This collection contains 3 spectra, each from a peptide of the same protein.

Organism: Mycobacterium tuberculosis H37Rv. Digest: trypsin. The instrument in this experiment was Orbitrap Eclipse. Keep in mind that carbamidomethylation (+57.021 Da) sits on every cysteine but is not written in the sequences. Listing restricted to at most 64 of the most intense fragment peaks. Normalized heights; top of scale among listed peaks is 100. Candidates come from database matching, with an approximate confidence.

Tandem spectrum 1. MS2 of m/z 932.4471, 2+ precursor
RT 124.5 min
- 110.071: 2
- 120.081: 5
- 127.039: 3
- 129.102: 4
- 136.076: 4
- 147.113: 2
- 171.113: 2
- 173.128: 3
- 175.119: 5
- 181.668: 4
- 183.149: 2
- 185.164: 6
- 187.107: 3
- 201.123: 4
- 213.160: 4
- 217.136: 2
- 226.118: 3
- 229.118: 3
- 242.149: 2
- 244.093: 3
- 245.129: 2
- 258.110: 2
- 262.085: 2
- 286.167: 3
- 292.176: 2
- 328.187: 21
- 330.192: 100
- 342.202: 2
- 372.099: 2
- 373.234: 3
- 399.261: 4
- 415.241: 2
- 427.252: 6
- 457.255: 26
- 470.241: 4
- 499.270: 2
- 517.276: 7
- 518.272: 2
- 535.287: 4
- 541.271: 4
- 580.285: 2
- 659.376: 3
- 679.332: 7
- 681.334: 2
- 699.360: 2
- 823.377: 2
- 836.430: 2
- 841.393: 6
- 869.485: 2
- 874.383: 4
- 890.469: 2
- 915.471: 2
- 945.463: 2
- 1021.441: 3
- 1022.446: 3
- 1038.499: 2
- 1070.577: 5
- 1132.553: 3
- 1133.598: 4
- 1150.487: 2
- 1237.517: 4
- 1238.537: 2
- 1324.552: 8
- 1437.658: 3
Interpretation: VLDVISSEFSMDAHADK
Confidence in the match: 99%
Matched peaks:
- 110.071: 2 H immonium
- 120.081: 5 F immonium
- 127.039: 3 unknown
- 129.102: 4 y1-H2O
- 136.076: 4 unknown
- 147.113: 2 y1
- 171.113: 2 unknown
- 173.128: 3 unknown
- 175.119: 5 unknown
- 181.668: 4 unknown
- 183.149: 2 unknown
- 185.164: 6 a2
- 187.107: 3 unknown
- 201.123: 4 unknown
- 213.160: 4 b2
- 217.136: 2 unknown
- 226.118: 3 unknown
- 229.118: 3 unknown
- 242.149: 2 unknown
- 244.093: 3 unknown
- 245.129: 2 unknown
- 258.110: 2 unknown
- 262.085: 2 unknown
- 286.167: 3 unknown
- 292.176: 2 unknown
- 328.187: 21 b3
- 330.192: 100 unknown
- 342.202: 2 unknown
- 372.099: 2 unknown
- 373.234: 3 unknown
- 399.261: 4 a4
- 415.241: 2 unknown
- 427.252: 6 b4
- 457.255: 26 unknown
- 470.241: 4 y4
- 499.270: 2 unknown
- 517.276: 7 unknown
- 518.272: 2 unknown
- 535.287: 4 unknown
- 541.271: 4 y5
- 580.285: 2 unknown
- 659.376: 3 unknown
- 679.332: 7 unknown
- 681.334: 2 unknown
- 699.360: 2 unknown
- 823.377: 2 unknown
- 836.430: 2 unknown
- 841.393: 6 unknown
- 869.485: 2 unknown
- 874.383: 4 y8
- 890.469: 2 unknown
- 915.471: 2 unknown
- 945.463: 2 unknown
- 1021.441: 3 y9
- 1022.446: 3 y9 13C
- 1038.499: 2 unknown
- 1070.577: 5 unknown
- 1132.553: 3 unknown
- 1133.598: 4 unknown
- 1150.487: 2 y10
- 1237.517: 4 y11
- 1238.537: 2 unknown
- 1324.552: 8 y12
- 1437.658: 3 unknown

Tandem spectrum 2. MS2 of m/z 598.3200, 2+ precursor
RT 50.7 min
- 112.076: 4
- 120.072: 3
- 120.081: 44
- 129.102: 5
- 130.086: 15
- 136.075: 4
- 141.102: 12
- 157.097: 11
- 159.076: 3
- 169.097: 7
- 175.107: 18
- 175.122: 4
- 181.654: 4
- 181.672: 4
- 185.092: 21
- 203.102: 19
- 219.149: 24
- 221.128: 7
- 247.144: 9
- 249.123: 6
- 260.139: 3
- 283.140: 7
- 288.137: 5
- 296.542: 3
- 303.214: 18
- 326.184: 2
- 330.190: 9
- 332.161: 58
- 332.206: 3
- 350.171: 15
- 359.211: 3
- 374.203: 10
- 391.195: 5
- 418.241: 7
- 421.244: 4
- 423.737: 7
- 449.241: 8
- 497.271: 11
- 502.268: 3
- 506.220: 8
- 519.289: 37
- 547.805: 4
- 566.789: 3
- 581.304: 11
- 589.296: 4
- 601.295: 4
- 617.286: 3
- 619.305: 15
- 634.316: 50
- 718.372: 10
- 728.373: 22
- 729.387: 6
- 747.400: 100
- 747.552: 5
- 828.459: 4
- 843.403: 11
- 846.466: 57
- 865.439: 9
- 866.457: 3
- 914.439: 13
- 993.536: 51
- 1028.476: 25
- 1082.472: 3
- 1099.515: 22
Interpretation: TTFVIDTDRK
Confidence in the match: 99%
Matched peaks:
- 112.076: 4 unknown
- 120.072: 3 unknown
- 120.081: 44 F immonium
- 129.102: 5 y1-H2O
- 130.086: 15 y1-NH3
- 136.075: 4 unknown
- 141.102: 12 unknown
- 157.097: 11 unknown
- 159.076: 3 unknown
- 169.097: 7 unknown
- 175.107: 18 a2
- 175.122: 4 unknown
- 181.654: 4 unknown
- 181.672: 4 unknown
- 185.092: 21 b2-H2O
- 203.102: 19 b2
- 219.149: 24 FV-CO internal
- 221.128: 7 TF-CO internal
- 247.144: 9 FV internal
- 249.123: 6 TF internal
- 260.139: 3 unknown
- 283.140: 7 unknown
- 288.137: 5 unknown
- 296.542: 3 unknown
- 303.214: 18 y2
- 326.184: 2 unknown
- 330.190: 9 unknown
- 332.161: 58 b3-H2O
- 332.206: 3 unknown
- 350.171: 15 b3
- 359.211: 3 unknown
- 374.203: 10 y6^2
- 391.195: 5 unknown
- 418.241: 7 y3
- 421.244: 4 a4
- 423.737: 7 y7^2
- 449.241: 8 b4
- 497.271: 11 y8^2
- 502.268: 3 unknown
- 506.220: 8 unknown
- 519.289: 37 y4
- 547.805: 4 unknown
- 566.789: 3 unknown
- 581.304: 11 unknown
- 589.296: 4 unknown
- 601.295: 4 unknown
- 617.286: 3 y5-NH3
- 619.305: 15 unknown
- 634.316: 50 y5
- 718.372: 10 unknown
- 728.373: 22 unknown
- 729.387: 6 y6-H2O
- 747.400: 100 y6
- 747.552: 5 unknown
- 828.459: 4 y7-H2O
- 843.403: 11 unknown
- 846.466: 57 y7
- 865.439: 9 unknown
- 866.457: 3 unknown
- 914.439: 13 unknown
- 993.536: 51 y8
- 1028.476: 25 unknown
- 1082.472: 3 unknown
- 1099.515: 22 unknown

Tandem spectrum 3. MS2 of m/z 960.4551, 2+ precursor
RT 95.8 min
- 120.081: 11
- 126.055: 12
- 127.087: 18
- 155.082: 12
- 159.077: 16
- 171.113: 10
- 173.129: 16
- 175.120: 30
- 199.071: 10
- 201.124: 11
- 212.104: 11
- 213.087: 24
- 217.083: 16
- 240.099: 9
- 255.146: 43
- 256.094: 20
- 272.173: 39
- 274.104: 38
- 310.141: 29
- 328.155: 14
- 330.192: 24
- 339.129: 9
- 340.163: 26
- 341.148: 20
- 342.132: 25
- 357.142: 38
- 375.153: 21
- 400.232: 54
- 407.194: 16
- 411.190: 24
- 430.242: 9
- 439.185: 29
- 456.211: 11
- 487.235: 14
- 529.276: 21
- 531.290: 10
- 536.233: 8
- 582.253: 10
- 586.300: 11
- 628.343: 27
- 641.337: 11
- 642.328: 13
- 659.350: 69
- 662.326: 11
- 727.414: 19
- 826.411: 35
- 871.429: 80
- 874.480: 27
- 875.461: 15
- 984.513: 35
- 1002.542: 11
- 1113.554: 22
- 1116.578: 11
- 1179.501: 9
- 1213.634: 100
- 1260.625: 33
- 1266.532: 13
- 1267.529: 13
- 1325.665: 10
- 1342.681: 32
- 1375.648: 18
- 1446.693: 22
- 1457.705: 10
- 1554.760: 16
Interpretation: TGDTVADFELPDQTGTPR
Confidence in the match: 99%
Matched peaks:
- 120.081: 11 F immonium
- 126.055: 12 unknown
- 127.087: 18 unknown
- 155.082: 12 unknown
- 159.077: 16 b2
- 171.113: 10 VA internal
- 173.129: 16 TV-CO internal
- 175.120: 30 y1
- 199.071: 10 DT-H2O internal
- 201.124: 11 TV internal
- 212.104: 11 unknown
- 213.087: 24 PD internal
- 217.083: 16 DT internal
- 240.099: 9 unknown
- 255.146: 43 y2-NH3
- 256.094: 20 b3-H2O
- 272.173: 39 y2
- 274.104: 38 b3
- 310.141: 29 unknown
- 328.155: 14 unknown
- 330.192: 24 unknown
- 339.129: 9 unknown
- 340.163: 26 unknown
- 341.148: 20 PDQ internal
- 342.132: 25 unknown
- 357.142: 38 b4-H2O
- 375.153: 21 b4
- 400.232: 54 unknown
- 407.194: 16 unknown
- 411.190: 24 unknown
- 430.242: 9 y4
- 439.185: 29 unknown
- 456.211: 11 b5-H2O
- 487.235: 14 unknown
- 529.276: 21 unknown
- 531.290: 10 y5
- 536.233: 8 unknown
- 582.253: 10 unknown
- 586.300: 11 unknown
- 628.343: 27 unknown
- 641.337: 11 y6-H2O
- 642.328: 13 y6-NH3
- 659.350: 69 y6
- 662.326: 11 unknown
- 727.414: 19 unknown
- 826.411: 35 unknown
- 871.429: 80 y8
- 874.480: 27 unknown
- 875.461: 15 unknown
- 984.513: 35 y9
- 1002.542: 11 unknown
- 1113.554: 22 y10
- 1116.578: 11 unknown
- 1179.501: 9 unknown
- 1213.634: 100 unknown
- 1260.625: 33 y11
- 1266.532: 13 unknown
- 1267.529: 13 unknown
- 1325.665: 10 unknown
- 1342.681: 32 unknown
- 1375.648: 18 y12
- 1446.693: 22 y13
- 1457.705: 10 unknown
- 1554.760: 16 unknown

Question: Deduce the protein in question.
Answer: Putative peroxiredoxin Rv1608c (bcpB, P9WID9).

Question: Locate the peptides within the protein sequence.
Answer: TGDTVADFELPDQTGTPR (3-20), TTFVIDTDRK (117-126), VLDVISSEFSMDAHADK (127-143).

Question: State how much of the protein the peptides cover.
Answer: Covered: 45 of 154 residues = 29%.